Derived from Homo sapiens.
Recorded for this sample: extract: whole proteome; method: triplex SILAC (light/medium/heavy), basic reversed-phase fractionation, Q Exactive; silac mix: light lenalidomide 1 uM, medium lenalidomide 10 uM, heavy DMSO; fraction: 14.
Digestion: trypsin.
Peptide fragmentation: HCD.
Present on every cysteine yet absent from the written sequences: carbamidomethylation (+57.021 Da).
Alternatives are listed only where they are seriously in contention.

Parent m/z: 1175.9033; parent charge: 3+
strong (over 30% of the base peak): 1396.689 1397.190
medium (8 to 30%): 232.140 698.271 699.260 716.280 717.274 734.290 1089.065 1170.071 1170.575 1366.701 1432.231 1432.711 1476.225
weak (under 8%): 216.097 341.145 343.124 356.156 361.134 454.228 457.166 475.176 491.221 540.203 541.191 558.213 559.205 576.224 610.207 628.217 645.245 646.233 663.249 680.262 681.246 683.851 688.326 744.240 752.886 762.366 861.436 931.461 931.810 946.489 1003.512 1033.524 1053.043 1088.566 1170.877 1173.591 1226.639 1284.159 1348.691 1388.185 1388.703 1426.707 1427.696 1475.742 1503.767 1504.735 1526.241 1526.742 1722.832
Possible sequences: {"SN(deam)GTNTSAPQDIYAVNGIAFHPVHGTLATVGSDGR": "secure"}
Modified residues: deamidation on N2 | Chemical formula: C151H233N45O53 | Monoisotopic mass: 3524.6920 Da | Precursor error: -1.1 ppm | Matched intensity: 75% | Bond coverage: 19 of 34 | Protein match: mRNA export factor RAE1 (RAE1, P78406) | Observed mass: 3524.688 Da | Residues whose order the peaks leave open: S1-T4, P9-Q10, I12-Y13, G17-I18, A19-F20, P22-V23, G25-L27, A28-V30, G31-D33, G34-R35
Identified fragments:
216.097 → int TN
232.140 → y2
341.145 → int PQD
343.124 → b4-H2O
361.134 → b4
454.228 → int PQDI
457.166 → b5-H2O
475.176 → b5
491.221 → y5
558.213 → b6-H2O
559.205 → b6-NH3
576.224 → b6
645.245 → b7-H2O
646.233 → b7-NH3
663.249 → b7
683.851 → y14^2
688.326 → int PQDIYA
716.280 → b8-H2O
717.274 → b8-NH3
734.290 → b8
762.366 → y8
861.436 → y17^2
946.489 → y19^2
1003.512 → y20^2
1033.524 → y11
1053.043 → y21^2
1088.566 → y22^2
1089.065 → y22^2+i
1170.575 → y12
1226.639 → y24^2
1284.159 → y25^2
1348.691 → y14-H2O
1366.701 → y14
1388.185 → y27-NH3^2
1396.689 → y27^2
1397.190 → y27^2+i
1432.231 → y28^2
1475.742 → y29^2
1503.767 → y15
1526.241 → y30^2
1526.742 → y30^2+i